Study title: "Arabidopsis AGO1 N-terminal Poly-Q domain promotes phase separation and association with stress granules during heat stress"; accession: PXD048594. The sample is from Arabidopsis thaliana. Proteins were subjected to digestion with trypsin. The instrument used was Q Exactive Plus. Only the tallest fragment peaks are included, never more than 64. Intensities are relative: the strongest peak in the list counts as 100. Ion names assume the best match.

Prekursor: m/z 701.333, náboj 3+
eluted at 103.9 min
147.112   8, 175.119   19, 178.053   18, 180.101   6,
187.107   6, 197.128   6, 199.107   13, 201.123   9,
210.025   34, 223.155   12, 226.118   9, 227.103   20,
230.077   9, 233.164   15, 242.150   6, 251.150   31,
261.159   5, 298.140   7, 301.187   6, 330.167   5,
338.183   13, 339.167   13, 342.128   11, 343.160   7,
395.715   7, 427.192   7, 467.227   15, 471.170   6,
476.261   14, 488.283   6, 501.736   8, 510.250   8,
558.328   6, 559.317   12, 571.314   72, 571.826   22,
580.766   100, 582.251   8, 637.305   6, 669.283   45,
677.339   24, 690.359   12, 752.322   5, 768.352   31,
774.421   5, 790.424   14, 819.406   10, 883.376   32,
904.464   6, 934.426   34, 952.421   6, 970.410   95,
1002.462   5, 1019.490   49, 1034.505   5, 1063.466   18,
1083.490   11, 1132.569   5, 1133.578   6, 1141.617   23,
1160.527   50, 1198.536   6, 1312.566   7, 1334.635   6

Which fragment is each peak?
175.119 [y1] | 338.183 [y2] | 467.227 [y3] | 582.251 [y4] | 669.283 [y5] | 768.352 [y6] | 883.376 [y7] | 970.410 [y8] | 1083.490 [y9] | 1198.536 [y10] | 1312.566 [y11] | 251.150 [b2] | 476.261 [b4] | 677.339 [b6] | 339.167 [b6(2+)] | 790.424 [b7] | 395.715 [b7(2+)] | 904.464 [b8] | 1019.490 [b9] | 510.250 [b9(2+)] | 1132.569 [b10] | 1334.635 [b12] | 330.167 [b6-H2O(2+)] | 1002.462 [b9-NH3] | 501.736 [b9-NH3(2+)] | 223.155 [a2] | 187.107 [int VS] | 201.123 [int IS] | 226.118 [int PQ] | 230.077 [int ND] | 343.160 [int LND] | 427.192 [int PQSN] | 1133.578 [b10+i]

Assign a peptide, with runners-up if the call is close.
HLPQSNLNDISDVSDEYR
Confidence: 99%
Apparently also in the isolation window: AGLPEDEMAALER, charge 2, m/z 701.34; its peaks: 242.150 [b3] | 488.283 [y4] | 559.317 [y5] | 690.359 [y6] | 819.406 [y7] | 934.426 [y8] | 1063.466 [y9] | 1160.527 [y10]